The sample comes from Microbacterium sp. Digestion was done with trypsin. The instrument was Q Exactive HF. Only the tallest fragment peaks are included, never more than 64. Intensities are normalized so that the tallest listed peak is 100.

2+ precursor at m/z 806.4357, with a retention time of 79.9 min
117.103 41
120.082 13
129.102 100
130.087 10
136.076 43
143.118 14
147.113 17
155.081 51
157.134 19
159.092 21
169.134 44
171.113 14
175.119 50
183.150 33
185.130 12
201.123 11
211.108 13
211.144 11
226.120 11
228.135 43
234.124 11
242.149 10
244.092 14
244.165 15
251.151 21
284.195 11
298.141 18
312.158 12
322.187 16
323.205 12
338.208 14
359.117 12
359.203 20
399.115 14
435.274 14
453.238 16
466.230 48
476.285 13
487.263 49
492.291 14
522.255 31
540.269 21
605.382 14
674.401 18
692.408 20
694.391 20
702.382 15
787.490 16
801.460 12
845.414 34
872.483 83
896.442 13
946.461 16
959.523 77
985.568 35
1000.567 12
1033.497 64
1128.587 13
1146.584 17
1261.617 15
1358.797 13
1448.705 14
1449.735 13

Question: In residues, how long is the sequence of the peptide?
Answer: Peptide length = 15 residues.

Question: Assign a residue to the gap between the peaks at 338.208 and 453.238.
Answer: Subtraction gives 115.030, which matches the residue mass of aspartate (D) (115.027).

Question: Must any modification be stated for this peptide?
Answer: Yes, it is modified: cyclisation to pyroglutamate on the N-terminus.

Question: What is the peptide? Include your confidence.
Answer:
#1 (pyro)-QLLDSLSAVENSKPK: 0.99

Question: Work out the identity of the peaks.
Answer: 147.11 y1 +K, 244.17 y2 +P, 702.38 y6, 801.46 y7 +V, 872.48 y8 +A, 959.52 y9 +S, 338.21 b3 +(pyro)-QLL, 453.24 b4 +D, 540.27 b5 +S, 129.10 y1-H2O, 130.09 y1-NH3, 522.26 b5-H2O

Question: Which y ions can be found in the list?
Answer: y1, y2, y6, y7, y8 and y9.

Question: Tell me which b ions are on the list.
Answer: b3, b4 and b5.